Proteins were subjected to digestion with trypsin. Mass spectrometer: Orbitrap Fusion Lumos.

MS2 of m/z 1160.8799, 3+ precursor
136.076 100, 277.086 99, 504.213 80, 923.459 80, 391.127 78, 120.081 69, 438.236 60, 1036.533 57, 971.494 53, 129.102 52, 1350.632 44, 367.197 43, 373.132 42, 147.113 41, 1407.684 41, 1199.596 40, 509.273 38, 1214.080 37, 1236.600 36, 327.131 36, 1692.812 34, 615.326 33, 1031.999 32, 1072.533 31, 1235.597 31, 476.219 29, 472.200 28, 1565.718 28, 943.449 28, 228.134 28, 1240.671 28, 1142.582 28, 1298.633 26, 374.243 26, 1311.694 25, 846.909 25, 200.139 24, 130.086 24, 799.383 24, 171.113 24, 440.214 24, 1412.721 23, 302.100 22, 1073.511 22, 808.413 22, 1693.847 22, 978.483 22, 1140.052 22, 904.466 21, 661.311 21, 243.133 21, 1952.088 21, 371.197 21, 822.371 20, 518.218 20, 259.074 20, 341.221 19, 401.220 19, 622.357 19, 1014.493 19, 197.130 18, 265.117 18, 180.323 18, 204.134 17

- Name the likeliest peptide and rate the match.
  M[+15.9949]ENLYFAGLFTDGELAKDVDYTGYELAAGYK
Conf.: 99%

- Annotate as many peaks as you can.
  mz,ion
147.113,y(1)
367.197,y(3)
438.236,y(4)
509.273,y(5)
622.357,y(6)
971.494,y(9)
1072.533,y(10)
1235.597,y(11)
1350.632,y(12)
1692.812,y(15)
846.909,y(15)++
1031.999,y(19)++
1140.052,y(21)++
1298.633,y(24)++
1407.684,y(26)++
277.086,b(2)
391.127,b(3)
504.213,b(4)
129.102,y(1)-H2O
130.086,y(1)-NH3
259.074,b(2)-H2O
327.131,b(3)-CH4SO
440.214,b(4)-CH4SO
476.219,a(4)
171.113,internal GL
200.139,internal AK
228.134,internal NL
243.133,internal EL
265.117,internal YT
302.100,internal DGE
120.081,imm. F
136.076,imm. Y
1236.600,y(11) isotope

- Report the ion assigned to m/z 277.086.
  m/z 277.086 is b(2): the first 2 residues (ME), charge 1+.

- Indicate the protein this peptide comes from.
  Outer membrane protein U (ompU, P0C6Q6), residues 242 to 272.

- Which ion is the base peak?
  mz=136.076; ion=imm. Y; description=the immonium ion of tyrosine

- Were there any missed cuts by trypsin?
  Total missed: 1 (after K17).